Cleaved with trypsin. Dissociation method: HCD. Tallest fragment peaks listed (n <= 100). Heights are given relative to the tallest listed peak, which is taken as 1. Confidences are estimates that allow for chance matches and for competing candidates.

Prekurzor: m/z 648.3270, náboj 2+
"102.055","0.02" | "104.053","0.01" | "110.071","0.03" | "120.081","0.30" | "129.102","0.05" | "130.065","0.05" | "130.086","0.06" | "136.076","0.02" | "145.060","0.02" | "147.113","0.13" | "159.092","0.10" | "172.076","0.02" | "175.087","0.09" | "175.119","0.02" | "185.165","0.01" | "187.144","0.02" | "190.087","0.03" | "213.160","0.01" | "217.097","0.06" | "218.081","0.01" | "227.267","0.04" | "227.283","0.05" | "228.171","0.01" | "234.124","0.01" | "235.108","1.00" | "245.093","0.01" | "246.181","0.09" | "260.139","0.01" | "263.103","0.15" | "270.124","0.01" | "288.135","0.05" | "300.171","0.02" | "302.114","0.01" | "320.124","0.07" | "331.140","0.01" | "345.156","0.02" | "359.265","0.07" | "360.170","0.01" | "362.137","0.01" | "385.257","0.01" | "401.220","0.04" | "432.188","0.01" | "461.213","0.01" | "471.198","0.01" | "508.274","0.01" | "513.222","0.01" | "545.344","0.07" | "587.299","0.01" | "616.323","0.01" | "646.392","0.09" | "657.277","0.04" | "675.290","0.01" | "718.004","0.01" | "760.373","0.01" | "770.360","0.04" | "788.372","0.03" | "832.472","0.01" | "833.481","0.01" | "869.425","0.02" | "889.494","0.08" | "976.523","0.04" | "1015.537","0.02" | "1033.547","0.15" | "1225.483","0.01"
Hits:
1. N[Deamidated]FGSGWTWLVK (confidence 0.98)
Formula: C63H86N14O16
Matched intensity: 79%
Bonds covered: 9 of 10
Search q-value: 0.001
Order not shown by the fragments: N1-F2
Labelled peaks: {"F immonium": 120.081, "y1-H2O": 129.102, "y1-NH3": 130.086, "GS internal": 145.060, "y1": 147.113, "W immonium": 159.092, "LV-CO internal": 185.165, "LV internal": 213.160, "y2-H2O": 228.171, "a2": 235.108, "b2-H2O": 245.093, "y2": 246.181, "WT-CO internal": 260.139, "b2": 263.103, "WT-H2O internal": 270.124, "WT internal": 288.135, "WL internal": 300.171, "b3-H2O": 302.114, "b3": 320.124, "SGW internal": 331.140, "GWT internal": 345.156, "y3": 359.265, "TWL internal": 401.220, "SGWT internal": 432.188, "y9-H2O++": 508.274, "y4": 545.344, "WTWL internal": 587.299, "y5": 646.392, "y6": 832.472, "y6 M+1": 833.481, "y7": 889.494, "y8": 976.523, "y9-H2O": 1015.537, "y9": 1033.547}